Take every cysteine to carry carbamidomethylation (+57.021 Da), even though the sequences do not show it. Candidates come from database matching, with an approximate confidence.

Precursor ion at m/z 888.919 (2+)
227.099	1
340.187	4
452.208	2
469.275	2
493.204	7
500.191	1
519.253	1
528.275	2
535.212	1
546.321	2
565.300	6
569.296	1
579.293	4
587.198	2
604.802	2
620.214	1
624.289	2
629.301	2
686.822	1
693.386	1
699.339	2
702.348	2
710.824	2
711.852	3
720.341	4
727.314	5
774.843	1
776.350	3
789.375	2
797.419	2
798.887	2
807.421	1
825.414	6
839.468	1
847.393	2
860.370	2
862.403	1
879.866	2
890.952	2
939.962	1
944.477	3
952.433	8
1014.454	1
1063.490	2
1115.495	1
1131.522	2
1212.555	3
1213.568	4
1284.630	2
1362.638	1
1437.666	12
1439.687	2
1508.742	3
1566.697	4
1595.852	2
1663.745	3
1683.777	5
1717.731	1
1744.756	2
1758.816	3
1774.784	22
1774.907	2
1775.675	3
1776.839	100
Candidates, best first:
* LPEPQPYPGAPHHSSY: 99%
Formula: C82H113N21O24; Bond coverage: 9 of 15; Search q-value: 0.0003; Protein: Collagen alpha-1(XVIII) chain (COL18A1, P39060); Location: 1543-1558; Protein's organism: Homo sapiens
Peak identities: 493.204 -> y4; 727.314 -> y6; 952.433 -> y9; 1115.495 -> y10; 1212.555 -> y11; 1437.666 -> y13; 1566.697 -> y14; 1663.745 -> y15; 340.187 -> b3; 565.300 -> b5; 825.414 -> b7; 1284.630 -> b12; 1508.742 -> b14; 710.824 -> y13-NH3^2; 774.843 -> y14-H2O^2; 702.348 -> b13-H2O^2; 789.375 -> b15-H2O^2; 797.419 -> a7; 1776.839 -> precursor; 1213.568 -> y11 isotope

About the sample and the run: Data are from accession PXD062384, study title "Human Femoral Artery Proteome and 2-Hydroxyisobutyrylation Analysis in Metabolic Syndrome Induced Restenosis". Taxonomy: Homo sapiens. Tissue ground in liquid nitrogen, lysed in Triton X-100 buffer with protease inhibitors, acetone precipitated, trypsin digested, reduced and alkylated, desalted on Strata X SPE; Khib peptide enrichment for the modification analysis; timsTOF Pro LC-MS/MS. Proteins were proteolysed with trypsin. Data acquired on timsTOF Pro. Processing: isotope clusters collapsed and converted to charge 1; other peaks left as measured.